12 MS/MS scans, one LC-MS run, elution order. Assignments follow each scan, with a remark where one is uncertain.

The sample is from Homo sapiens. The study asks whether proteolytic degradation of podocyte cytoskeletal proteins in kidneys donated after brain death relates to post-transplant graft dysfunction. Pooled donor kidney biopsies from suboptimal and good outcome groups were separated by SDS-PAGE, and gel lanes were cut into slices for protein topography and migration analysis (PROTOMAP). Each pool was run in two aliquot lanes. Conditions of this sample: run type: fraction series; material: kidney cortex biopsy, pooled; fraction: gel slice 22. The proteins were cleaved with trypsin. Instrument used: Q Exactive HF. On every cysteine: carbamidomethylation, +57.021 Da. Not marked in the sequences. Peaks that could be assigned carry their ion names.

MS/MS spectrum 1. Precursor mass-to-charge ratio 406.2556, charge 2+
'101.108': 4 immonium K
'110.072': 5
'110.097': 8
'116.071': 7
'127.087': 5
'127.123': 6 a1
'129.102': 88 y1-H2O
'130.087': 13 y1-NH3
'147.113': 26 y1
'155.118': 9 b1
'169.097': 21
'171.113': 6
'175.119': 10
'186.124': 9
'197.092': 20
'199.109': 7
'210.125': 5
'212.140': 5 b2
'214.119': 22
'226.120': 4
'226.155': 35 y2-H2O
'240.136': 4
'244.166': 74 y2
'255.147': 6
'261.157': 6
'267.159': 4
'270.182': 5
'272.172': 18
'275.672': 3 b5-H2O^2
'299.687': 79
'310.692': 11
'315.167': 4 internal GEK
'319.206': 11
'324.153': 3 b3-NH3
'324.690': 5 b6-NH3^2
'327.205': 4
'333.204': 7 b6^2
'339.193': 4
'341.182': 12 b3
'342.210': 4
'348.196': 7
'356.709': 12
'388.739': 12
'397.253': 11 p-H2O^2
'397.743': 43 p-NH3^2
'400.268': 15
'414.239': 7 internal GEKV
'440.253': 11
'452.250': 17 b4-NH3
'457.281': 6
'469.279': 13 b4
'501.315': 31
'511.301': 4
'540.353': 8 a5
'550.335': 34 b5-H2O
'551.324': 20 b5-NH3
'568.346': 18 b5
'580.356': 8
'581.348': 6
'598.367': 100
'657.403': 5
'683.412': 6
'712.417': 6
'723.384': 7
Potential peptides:
1. [Delta:H(2)C(2)]-KGEKVPK [75%]

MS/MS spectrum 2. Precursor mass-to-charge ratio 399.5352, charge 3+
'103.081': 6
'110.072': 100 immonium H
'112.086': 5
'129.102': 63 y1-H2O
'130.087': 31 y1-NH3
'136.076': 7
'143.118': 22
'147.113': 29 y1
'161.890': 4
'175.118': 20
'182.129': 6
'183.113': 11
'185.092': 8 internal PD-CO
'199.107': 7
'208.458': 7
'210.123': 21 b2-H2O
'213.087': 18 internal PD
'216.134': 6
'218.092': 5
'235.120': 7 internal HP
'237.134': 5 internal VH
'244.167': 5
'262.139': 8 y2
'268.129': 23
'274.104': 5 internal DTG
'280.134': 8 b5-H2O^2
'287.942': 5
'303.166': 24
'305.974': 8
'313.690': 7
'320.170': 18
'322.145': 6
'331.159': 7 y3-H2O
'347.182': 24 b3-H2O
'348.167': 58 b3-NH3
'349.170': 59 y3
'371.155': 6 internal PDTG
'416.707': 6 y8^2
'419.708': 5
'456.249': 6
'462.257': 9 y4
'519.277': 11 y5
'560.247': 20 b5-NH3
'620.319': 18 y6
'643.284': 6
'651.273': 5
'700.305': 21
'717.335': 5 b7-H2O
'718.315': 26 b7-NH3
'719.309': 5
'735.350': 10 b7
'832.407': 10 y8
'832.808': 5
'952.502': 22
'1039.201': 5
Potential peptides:
1. QVHPDTGISS[Formyl]K [65%]
2. QVHPDTGIS[Formyl]SK [25%]
The doubt is over which residue is modified.

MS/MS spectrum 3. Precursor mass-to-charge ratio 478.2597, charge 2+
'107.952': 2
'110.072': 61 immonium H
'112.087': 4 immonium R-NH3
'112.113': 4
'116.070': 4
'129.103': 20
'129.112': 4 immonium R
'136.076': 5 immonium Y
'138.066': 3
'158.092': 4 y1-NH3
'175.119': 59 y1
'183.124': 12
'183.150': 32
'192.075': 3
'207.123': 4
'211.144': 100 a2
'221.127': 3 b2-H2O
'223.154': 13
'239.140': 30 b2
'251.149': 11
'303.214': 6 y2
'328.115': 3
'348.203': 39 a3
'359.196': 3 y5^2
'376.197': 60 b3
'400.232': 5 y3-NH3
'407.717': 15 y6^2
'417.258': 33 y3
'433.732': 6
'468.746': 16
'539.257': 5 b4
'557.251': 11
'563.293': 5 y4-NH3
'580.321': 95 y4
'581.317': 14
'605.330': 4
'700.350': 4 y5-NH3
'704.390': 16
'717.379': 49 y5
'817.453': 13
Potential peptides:
1. [Formyl]-LPHYNKR [90%]

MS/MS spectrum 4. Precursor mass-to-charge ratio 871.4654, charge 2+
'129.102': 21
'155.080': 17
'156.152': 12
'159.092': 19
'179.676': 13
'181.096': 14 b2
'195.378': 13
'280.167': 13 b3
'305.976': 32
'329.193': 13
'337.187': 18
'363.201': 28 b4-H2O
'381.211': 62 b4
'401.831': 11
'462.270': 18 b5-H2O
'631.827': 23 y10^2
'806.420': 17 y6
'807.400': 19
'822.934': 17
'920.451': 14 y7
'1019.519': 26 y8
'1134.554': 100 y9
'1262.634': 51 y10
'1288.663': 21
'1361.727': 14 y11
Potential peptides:
1. [Delta:H(2)C(2)]-PGVTVKDVNQQEFVR [80%]

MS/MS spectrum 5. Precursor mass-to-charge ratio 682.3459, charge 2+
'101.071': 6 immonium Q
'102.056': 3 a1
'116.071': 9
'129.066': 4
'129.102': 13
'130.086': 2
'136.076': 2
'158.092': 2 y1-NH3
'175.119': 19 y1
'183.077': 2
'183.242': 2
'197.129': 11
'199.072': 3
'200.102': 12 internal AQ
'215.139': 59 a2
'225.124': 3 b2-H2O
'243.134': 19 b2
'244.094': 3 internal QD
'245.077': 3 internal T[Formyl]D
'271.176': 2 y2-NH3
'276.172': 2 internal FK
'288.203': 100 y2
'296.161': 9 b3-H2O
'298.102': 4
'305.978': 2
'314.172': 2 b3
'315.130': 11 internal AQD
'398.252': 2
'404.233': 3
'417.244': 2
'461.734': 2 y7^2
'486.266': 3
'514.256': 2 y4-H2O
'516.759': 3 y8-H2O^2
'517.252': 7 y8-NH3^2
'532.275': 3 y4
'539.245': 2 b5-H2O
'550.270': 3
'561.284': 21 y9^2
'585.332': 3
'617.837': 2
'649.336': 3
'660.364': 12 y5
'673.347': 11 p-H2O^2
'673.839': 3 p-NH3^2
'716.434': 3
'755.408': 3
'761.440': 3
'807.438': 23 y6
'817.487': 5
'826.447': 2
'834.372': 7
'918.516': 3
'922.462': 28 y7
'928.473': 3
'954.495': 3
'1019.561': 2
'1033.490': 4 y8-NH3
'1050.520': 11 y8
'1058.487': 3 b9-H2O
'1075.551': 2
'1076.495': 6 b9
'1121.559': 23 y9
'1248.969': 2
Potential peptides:
1. EIAQDFKT[Formyl]DLR [90%]

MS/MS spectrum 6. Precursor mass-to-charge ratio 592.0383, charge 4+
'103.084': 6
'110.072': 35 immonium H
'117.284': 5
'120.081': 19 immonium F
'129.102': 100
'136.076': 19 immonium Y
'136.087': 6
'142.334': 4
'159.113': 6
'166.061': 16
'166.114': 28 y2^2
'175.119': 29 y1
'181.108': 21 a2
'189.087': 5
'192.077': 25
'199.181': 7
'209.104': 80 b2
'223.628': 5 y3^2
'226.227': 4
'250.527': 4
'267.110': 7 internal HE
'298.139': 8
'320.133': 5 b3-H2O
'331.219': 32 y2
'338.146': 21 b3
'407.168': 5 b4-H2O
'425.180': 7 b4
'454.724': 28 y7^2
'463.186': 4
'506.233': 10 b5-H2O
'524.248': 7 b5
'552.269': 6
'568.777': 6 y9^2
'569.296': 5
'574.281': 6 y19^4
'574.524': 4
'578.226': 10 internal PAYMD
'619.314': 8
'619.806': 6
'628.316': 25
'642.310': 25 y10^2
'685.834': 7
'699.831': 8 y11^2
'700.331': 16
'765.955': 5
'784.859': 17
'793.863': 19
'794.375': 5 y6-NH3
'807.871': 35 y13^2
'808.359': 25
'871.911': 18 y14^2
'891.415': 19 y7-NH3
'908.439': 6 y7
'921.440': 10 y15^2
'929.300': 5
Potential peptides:
1. AHESVVKSEDFS[Formyl]LPAYMDRR [65%]
2. AHESVVKS[Formyl]EDFSLPAYMDRR [15%]
3. AHESVVK[Formyl]SEDFSLPAYMDRR [5%]
The doubt is over which residue is modified.

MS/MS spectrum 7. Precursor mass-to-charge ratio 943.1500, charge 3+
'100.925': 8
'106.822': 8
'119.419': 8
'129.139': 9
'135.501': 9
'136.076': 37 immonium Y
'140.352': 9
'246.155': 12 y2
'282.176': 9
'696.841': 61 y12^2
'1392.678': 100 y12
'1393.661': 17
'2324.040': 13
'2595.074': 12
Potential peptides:
1. NSVKVDELSLYSVPEGQSKYVEEAR via the M+1 peak [55%]

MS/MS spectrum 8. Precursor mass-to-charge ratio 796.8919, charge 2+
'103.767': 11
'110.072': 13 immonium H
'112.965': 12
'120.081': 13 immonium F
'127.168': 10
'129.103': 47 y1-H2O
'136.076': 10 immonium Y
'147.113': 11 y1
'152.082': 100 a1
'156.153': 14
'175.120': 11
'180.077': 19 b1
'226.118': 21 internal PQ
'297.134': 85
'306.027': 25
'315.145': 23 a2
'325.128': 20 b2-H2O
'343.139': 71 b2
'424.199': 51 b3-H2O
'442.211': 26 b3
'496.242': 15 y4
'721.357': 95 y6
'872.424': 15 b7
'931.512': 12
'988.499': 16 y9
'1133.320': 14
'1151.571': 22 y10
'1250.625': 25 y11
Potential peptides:
1. [Acetyl]-HYVYGPLPQSFDK [75%]

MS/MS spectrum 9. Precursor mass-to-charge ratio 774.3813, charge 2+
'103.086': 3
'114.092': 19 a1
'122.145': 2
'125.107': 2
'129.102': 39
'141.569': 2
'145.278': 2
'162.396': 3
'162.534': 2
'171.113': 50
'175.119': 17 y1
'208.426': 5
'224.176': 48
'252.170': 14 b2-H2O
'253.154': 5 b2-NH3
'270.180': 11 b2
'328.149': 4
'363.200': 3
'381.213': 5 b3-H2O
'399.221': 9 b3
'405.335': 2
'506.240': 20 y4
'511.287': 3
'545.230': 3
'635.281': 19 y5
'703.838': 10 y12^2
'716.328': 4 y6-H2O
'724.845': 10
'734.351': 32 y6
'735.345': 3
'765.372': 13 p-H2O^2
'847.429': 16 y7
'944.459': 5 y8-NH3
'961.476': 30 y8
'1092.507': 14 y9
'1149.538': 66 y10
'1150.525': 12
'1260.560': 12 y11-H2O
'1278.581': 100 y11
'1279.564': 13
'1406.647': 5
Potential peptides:
1. [Acetyl]-VKEGMNIVEAMER [80%]
2. VK[Acetyl]EGMNIVEAMER [10%]
The doubt is over which residue is modified.

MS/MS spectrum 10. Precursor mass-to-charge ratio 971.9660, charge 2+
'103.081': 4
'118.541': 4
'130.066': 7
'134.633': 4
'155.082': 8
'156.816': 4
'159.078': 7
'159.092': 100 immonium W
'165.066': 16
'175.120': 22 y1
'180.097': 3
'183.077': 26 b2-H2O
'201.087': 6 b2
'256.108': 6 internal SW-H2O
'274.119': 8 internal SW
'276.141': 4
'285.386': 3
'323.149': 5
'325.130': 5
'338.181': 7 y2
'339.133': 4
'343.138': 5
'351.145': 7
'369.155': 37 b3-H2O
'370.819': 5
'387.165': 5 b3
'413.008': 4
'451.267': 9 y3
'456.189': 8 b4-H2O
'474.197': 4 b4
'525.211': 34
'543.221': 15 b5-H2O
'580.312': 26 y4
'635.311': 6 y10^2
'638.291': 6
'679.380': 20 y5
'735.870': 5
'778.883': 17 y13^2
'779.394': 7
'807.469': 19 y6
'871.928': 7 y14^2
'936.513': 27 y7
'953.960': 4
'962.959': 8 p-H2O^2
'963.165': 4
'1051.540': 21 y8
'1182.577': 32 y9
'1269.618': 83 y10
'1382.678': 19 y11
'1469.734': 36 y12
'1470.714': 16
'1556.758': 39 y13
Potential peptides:
1. [Acetyl]-ASWSSLSMDEKVELYR [85%]

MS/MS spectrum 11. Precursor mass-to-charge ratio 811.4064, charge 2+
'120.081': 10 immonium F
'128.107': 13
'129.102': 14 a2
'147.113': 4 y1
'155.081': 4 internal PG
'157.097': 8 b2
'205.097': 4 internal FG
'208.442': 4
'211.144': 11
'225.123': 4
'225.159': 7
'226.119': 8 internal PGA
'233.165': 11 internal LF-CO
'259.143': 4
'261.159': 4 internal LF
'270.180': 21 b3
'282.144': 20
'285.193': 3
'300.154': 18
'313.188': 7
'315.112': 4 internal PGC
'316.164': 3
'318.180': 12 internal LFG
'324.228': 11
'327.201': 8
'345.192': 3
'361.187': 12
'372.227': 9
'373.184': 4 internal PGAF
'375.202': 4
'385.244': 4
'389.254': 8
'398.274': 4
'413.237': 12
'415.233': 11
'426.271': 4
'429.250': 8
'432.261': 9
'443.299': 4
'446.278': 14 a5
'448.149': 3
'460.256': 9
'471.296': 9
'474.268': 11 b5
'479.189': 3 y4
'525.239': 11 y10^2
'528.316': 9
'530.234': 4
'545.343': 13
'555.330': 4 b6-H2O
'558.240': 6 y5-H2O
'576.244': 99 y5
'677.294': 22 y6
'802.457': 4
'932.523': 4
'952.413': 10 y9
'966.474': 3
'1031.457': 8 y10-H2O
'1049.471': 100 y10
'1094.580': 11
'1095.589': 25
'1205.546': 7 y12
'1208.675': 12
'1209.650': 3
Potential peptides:
1. GVLFGVPGAFTPGCS[Formyl]K [85%]

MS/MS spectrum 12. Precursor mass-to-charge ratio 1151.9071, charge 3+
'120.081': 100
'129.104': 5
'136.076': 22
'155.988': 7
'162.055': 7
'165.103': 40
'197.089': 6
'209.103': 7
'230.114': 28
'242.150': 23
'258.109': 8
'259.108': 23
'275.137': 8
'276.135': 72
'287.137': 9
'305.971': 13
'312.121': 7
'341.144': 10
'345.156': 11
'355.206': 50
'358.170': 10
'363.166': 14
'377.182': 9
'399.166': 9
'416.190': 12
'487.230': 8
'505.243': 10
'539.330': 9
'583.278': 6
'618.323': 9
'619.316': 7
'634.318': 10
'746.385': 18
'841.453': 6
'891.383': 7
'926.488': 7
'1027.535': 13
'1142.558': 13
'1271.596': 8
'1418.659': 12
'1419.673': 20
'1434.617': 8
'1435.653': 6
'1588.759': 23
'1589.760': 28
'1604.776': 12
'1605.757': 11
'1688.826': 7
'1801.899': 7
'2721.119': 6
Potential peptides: none found